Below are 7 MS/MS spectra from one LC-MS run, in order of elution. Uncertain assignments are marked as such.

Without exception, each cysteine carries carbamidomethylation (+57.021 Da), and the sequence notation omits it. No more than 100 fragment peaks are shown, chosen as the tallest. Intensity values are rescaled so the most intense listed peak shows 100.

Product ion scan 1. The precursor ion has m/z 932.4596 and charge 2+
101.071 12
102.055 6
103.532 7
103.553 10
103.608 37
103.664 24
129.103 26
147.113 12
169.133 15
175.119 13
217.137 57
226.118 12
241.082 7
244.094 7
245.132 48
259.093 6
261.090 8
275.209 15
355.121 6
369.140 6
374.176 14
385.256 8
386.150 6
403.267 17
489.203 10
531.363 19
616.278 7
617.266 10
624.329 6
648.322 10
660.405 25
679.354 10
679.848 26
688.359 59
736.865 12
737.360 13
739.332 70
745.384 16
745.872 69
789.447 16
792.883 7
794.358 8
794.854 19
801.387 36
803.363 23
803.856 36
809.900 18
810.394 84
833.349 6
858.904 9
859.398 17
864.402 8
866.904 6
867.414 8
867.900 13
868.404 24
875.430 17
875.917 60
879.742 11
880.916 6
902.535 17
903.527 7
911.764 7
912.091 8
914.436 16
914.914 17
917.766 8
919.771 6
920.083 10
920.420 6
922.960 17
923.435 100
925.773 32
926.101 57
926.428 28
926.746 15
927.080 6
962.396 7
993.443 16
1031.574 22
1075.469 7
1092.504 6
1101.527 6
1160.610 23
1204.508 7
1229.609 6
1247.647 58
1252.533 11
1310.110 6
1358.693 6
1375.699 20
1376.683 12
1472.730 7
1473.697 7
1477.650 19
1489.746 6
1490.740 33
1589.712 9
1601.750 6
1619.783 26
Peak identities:
- 147.113: y1
- 275.209: y2
- 403.267: y3
- 531.363: y4
- 660.405: y5
- 789.447: y6
- 902.535: y7
- 1031.574: y8
- 1160.610: y9
- 1247.647: y10
- 624.329: y10(2+)
- 1375.699: y11
- 688.359: y11(2+)
- 1490.740: y12
- 745.872: y12(2+)
- 1619.783: y13
- 810.394: y13(2+)
- 875.917: y14(2+)
- 245.132: b2
- 374.176: b3
- 489.203: b4
- 617.266: b5
- 833.349: b7
- 962.396: b8
- 1075.469: b9
- 1204.508: b10
- 1589.712: b13
- 859.398: b14(2+)
- 129.103: y1-18
- 385.256: y3-18
- 1358.693: y11-17
- 679.354: y11-18(2+)
- 679.848: y11-17(2+)
- 1472.730: y12-18
- 1473.697: y12-17
- 736.865: y12-18(2+)
- 737.360: y12-17(2+)
- 1601.750: y13-18
- 801.387: y13-18(2+)
- 866.904: y14-18(2+)
- 867.414: y14-17(2+)
- 217.137: a2
- 241.082: internal-EE-18
- 244.094: internal-N[Deamidated]Q
- 259.093: internal-EE
- 261.090: internal-ME
- 101.071: Q immonium
- 102.055: E immonium
ID: IMEN[Deamidated]QSEELEEKQKK
Match confidence: 99%
Error: +6.2 ppm
Share of listed intensity explained: 53%
Precursor neutral mass: 1862.905 Da

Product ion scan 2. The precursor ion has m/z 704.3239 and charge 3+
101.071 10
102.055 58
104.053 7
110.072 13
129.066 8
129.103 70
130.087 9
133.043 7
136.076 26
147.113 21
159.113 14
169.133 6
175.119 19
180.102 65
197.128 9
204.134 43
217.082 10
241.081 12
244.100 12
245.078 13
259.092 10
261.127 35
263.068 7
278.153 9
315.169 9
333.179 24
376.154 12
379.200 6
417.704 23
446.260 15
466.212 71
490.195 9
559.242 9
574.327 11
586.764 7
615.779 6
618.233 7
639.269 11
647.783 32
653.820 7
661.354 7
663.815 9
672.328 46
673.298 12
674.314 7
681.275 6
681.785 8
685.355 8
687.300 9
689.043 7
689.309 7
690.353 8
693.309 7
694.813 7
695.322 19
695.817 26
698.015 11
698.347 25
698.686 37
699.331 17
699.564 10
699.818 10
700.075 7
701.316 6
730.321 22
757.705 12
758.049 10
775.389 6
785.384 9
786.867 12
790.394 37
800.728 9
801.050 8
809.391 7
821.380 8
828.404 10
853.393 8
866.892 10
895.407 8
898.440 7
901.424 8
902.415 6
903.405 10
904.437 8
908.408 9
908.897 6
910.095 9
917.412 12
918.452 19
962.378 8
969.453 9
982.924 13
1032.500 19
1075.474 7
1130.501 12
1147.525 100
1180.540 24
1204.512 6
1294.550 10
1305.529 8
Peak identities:
- 147.113: y1
- 278.153: y2
- 379.200: y3
- 895.407: y7
- 1180.540: y10
- 559.242: b5
- 466.212: b8(2+)
- 673.298: b12(2+)
- 730.321: b13(2+)
- 786.867: b14(2+)
- 866.892: b15(2+)
- 917.412: b16(2+)
- 982.924: b17(2+)
- 129.103: y1-18
- 130.087: y1-17
- 261.127: y2-17
- 639.269: y11-18(2+)
- 908.408: b16-18(2+)
- 908.897: b16-17(2+)
- 101.071: Q immonium
- 102.055: E immonium
- 104.053: M immonium
- 133.043: C(cam) immonium
ID: GRGCQTRN[Deamidated]GVEENICTMK
Match confidence: 90%
Error: +6.9 ppm
Share of listed intensity explained: 29%
Precursor neutral mass: 2109.950 Da

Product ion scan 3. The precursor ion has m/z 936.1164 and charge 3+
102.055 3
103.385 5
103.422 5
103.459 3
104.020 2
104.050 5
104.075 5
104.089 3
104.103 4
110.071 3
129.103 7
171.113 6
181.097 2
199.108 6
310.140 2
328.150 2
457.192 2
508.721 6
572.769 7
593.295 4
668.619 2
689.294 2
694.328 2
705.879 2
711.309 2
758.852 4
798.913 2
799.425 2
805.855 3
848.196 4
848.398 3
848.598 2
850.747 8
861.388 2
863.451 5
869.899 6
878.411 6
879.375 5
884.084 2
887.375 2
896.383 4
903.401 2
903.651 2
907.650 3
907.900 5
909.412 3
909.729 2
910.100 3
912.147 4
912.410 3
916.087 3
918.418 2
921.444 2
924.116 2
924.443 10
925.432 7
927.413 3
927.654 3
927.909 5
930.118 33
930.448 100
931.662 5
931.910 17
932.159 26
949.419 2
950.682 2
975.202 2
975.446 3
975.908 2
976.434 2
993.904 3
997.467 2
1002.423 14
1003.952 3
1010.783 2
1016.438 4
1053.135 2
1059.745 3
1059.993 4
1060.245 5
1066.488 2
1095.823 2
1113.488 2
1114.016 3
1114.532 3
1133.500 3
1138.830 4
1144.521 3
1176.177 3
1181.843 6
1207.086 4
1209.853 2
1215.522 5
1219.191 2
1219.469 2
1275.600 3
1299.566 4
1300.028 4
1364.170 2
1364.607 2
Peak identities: none
ID: unassigned
Precursor neutral mass: 2805.327 Da

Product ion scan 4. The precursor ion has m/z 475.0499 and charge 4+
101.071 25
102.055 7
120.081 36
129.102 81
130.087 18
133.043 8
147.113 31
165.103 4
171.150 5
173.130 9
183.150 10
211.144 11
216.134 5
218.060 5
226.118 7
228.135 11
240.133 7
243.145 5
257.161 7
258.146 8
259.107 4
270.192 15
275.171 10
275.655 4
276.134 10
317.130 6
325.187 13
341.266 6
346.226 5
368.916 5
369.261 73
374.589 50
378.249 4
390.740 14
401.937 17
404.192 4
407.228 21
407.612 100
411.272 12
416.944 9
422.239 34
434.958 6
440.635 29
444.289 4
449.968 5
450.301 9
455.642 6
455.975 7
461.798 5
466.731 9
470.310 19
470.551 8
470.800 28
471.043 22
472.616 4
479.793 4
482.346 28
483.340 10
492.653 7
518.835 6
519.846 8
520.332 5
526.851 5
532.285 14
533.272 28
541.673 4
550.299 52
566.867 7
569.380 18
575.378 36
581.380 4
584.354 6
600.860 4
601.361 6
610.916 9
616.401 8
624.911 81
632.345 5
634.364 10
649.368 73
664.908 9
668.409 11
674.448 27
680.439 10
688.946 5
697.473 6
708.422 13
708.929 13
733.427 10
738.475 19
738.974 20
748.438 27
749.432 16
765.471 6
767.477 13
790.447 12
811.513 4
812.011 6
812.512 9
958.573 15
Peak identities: none
ID: unassigned
Precursor neutral mass: 1896.170 Da

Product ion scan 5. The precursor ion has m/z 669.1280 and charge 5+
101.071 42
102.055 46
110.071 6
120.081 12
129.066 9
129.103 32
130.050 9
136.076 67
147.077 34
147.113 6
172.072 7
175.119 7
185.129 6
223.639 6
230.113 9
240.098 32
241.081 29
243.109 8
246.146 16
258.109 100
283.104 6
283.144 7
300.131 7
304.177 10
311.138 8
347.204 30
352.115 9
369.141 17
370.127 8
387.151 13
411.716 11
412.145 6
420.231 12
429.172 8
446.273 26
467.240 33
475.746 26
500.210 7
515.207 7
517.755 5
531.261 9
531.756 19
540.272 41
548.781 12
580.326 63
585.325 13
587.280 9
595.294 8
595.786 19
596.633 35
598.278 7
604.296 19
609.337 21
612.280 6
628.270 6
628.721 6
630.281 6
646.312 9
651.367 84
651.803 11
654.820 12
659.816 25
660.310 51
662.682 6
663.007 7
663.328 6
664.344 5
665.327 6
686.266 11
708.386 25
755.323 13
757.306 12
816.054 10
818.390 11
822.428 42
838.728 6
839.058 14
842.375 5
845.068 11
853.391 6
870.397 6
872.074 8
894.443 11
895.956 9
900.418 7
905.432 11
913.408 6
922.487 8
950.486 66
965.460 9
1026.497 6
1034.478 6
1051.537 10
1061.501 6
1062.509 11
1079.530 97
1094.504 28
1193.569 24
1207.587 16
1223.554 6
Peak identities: none
ID: not identified
Precursor neutral mass: 3340.604 Da

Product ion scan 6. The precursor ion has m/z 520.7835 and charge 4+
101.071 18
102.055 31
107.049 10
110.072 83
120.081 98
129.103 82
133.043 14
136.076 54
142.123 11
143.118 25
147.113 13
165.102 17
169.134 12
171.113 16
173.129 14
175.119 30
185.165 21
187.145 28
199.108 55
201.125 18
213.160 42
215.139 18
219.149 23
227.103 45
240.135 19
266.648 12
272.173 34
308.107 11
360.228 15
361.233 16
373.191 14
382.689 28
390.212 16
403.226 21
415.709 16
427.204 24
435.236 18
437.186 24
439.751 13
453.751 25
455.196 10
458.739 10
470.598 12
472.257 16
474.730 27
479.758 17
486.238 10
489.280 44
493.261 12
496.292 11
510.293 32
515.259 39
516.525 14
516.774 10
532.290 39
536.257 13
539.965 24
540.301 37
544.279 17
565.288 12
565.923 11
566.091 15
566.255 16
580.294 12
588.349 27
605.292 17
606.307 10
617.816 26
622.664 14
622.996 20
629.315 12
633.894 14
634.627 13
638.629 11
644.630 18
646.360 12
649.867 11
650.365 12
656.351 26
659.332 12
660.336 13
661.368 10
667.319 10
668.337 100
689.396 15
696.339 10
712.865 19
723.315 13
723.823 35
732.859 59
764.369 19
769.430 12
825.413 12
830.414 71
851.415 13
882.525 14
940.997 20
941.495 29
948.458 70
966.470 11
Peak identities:
- 175.119: y1
- 272.173: y2
- 435.236: y3
- 532.290: y4
- 266.648: y4(2+)
- 764.369: y6
- 382.689: y6(2+)
- 851.415: y7
- 948.458: y8
- 474.730: y8(2+)
- 656.351: y11(2+)
- 622.664: y16(3+)
- 215.139: b2
- 769.430: b7
- 882.525: b8
- 510.293: b9(2+)
- 515.259: y4-17
- 649.867: b12-18(2+)
- 650.365: b12-17(2+)
- 187.145: a2
- 516.525: p-17(4+)
- 110.072: H immonium
- 136.076: Y immonium
- 516.774: p-17(4+) isotope
- 622.996: y16(3+) isotope
ID: LTLNRNGLHLPSYS[Dehydrated]PYPR
Match confidence: 70%
Other possibilities: LTLNRNGLHLPS[Dehydrated]YSPYPR (prob. 15%)
Precursor neutral mass: 2079.105 Da

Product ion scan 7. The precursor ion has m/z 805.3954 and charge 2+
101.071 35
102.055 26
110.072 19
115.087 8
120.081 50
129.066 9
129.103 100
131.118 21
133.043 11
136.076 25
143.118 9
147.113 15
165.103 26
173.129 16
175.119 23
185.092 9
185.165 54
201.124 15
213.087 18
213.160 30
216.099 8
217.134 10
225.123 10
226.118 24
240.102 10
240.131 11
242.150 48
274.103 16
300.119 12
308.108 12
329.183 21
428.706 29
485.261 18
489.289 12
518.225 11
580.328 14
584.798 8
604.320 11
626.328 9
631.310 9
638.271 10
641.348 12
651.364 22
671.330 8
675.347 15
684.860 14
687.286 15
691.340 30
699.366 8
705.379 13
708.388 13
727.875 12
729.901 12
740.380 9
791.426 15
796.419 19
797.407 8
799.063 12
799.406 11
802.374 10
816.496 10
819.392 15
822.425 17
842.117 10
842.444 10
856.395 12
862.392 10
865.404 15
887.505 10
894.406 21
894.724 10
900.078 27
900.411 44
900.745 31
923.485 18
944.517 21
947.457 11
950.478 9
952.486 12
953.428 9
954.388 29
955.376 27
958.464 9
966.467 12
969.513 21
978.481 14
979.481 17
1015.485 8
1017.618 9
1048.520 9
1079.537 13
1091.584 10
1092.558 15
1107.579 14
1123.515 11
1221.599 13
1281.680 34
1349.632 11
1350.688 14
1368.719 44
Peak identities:
- 175.119: y1
- 638.271: y5
- 979.481: y8
- 1092.558: y9
- 1221.599: y10
- 675.347: y11(2+)
- 518.225: b4
- 631.310: b5
- 102.055: E immonium
- 133.043: C(cam) immonium
ID: MEKELIN[Deamidated]LATMCR
Match confidence: 35%
Other possibilities: anything else (prob. 65%)
Precursor neutral mass: 1608.776 Da

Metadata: Recorded for this sample: material: tempeh; extract: SDS lysate, S-Trap tryptic peptides. The proteins underwent trypsin digestion. For these measurements the instrument was Orbitrap Exploris 480 and fragmentation was done by HCD.